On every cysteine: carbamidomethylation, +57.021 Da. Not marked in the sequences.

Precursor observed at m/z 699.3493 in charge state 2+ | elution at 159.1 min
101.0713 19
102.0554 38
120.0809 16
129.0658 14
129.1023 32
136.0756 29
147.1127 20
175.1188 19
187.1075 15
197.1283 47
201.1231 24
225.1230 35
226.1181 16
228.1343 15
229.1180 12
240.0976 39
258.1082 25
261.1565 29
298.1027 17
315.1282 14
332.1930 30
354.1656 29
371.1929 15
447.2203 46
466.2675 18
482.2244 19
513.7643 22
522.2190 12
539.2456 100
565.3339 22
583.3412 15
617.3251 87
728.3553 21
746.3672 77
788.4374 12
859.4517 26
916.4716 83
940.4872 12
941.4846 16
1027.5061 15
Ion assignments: 101.0713 imm(Q) | 102.0554 imm(E) | 129.1023 y1-H2O | 147.1127 y1 | 197.1283 a2 | 201.1231 internal LD-CO | 225.1230 b2 | 229.1180 internal LD | 240.0976 internal EQ-H2O | 258.1082 internal EQ | 261.1565 y2 | 315.1282 internal EQG | 332.1930 y3 | 354.1656 b3 | 371.1929 internal IEQ | 447.2203 y4 | 482.2244 b4 | 513.7643 y10-H2O 2+ | 522.2190 b5-NH3 | 539.2456 b5 | 617.3251 y6 | 728.3553 y7-H2O | 746.3672 y7 | 859.4517 y8 | 916.4716 y9 | 1027.5061 y10-NH3
Proposed peptide: [-17.0265]-QIEQGLEGLDANK, probability 99%
Formula: C59H96N16O23 | Intensity explained: 80% | Cleavages seen: 10 of 12 | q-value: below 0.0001 | Precursor neutral mass: 1396.684 Da

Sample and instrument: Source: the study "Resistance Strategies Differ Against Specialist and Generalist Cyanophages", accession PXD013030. Recorded for this sample: organism: Synechococcus; treatment: cyanophage infection. The digesting enzyme was trypsin. Mass spectrometer: Q Exactive. Fragmentation method: HCD.